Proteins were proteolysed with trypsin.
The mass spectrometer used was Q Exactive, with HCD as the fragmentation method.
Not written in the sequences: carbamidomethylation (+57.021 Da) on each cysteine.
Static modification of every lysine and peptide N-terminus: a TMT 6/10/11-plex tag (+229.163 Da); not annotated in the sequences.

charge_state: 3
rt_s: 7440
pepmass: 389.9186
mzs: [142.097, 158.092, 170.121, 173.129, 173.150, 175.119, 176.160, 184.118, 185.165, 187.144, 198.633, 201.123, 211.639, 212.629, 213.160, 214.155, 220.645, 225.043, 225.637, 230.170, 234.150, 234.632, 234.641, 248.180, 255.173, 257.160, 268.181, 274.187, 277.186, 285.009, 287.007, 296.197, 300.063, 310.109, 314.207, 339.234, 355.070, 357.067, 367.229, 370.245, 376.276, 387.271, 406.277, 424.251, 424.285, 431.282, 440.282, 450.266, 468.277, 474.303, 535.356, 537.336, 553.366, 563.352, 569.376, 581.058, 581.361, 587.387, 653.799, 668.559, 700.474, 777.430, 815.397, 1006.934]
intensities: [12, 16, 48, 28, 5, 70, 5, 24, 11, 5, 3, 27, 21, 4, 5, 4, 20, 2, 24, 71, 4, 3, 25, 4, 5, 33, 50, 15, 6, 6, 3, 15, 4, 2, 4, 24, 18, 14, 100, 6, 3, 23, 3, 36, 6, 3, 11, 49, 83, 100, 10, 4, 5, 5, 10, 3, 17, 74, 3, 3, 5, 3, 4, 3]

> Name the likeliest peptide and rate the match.
HTLLSLVR (confidence 99%)

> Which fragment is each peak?
y4 at 474.303, b1 at 367.229, b2 at 468.277, y5 at 587.387, intact tag at 230.170, y1 at 175.119, b2-18 at 450.266, y2-17 at 257.160, int(LS-28) at 173.129, int(LS) at 201.123, b2^2 at 234.641, a1 at 339.234, b2-18^2 at 225.637, b1^2 at 184.118, y3 at 387.271, b3 at 581.361, y1-17 at 158.092, y2 at 274.187, int(LLS-18) at 296.197, a2 at 440.282, int(LV-28) at 185.165, y5-18 at 569.376, y3-17 at 370.245, int(LV) at 213.160, y6 at 700.474, a3 at 553.366, b3-18 at 563.352, int(LLS) at 314.207

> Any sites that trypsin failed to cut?
No, none.

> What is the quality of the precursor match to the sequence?
The expected m/z is 389.9186, making the error +0.1 ppm.

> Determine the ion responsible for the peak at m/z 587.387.
The peak at m/z 587.387 is assigned to y5, which represents the last 5 residues (LSLVR), charge 1+.